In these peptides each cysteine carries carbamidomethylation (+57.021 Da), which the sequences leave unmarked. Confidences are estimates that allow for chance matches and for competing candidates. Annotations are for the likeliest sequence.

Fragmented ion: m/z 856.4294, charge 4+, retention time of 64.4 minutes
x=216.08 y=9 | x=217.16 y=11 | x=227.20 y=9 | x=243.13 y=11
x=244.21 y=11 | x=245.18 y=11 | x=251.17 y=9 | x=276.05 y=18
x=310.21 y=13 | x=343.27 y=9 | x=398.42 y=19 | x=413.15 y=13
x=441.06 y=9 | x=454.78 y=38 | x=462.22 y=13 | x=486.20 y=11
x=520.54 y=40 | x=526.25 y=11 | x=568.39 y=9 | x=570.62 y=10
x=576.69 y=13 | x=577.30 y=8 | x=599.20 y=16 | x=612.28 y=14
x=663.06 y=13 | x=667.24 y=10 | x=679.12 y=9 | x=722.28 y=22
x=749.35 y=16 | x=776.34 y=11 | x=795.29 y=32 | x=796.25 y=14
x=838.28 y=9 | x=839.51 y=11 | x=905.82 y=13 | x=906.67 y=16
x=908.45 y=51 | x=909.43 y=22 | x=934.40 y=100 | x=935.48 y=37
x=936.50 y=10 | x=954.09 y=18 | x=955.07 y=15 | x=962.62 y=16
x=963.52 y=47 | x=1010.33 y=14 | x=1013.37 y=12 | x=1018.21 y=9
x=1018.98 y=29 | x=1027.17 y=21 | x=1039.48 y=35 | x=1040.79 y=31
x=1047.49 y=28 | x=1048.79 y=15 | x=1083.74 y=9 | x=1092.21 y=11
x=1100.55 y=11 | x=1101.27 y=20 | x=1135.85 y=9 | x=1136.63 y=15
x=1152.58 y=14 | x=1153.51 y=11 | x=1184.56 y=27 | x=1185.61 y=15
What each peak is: y(4)+ at 462.22, y(6)+ at 722.28, y(8)+ at 934.40, y(9)+ at 1047.49, y(10)+ at 1184.56, y(13)++ at 749.35, y(18)++ at 1027.17, y(19)++ at 1100.55, b(3)+ at 310.21, b(6)+ at 667.24, b(7)+ at 795.29, b(7)++ at 398.42, b(8)+ at 908.45, b(8)++ at 454.78, b(9)+ at 1039.48, b(9)++ at 520.54, b(10)+ at 1152.58, b(11)++ at 612.28, y(16)++ or b(16)++ at 905.82, b(7)+ isotope at 796.25, b(8)+ isotope at 909.43, y(8)+ isotope at 935.48, b(10)+ isotope at 1153.51, y(10)+ isotope at 1185.61
Likeliest peptide: ATHPLFQIMLAFQNTPDAELHLPDMESSLR (high, 99%)
Mods: none; Formula: C152H236N40O46S2; Calculated monoisotopic mass: 3421.6799 Da; Precursor error: +2.5 ppm; Explained intensity: 53%; Bonds covered: 14 of 29; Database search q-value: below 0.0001; Observed mass: 3421.688 Da

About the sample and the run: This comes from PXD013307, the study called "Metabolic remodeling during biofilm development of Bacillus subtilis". Sampled organism(s): Bacillus subtilis subsp. subtilis NCIB 3610 = ATCC 6051 = DSM 10. Sample conditions: strain: NCIB 3610; material: pellicle biofilm cells; time: 28 h. Protease: trypsin. Frag. method: HCD. Low-resolution MS/MS; allow 0.5 m/z on fragment masses.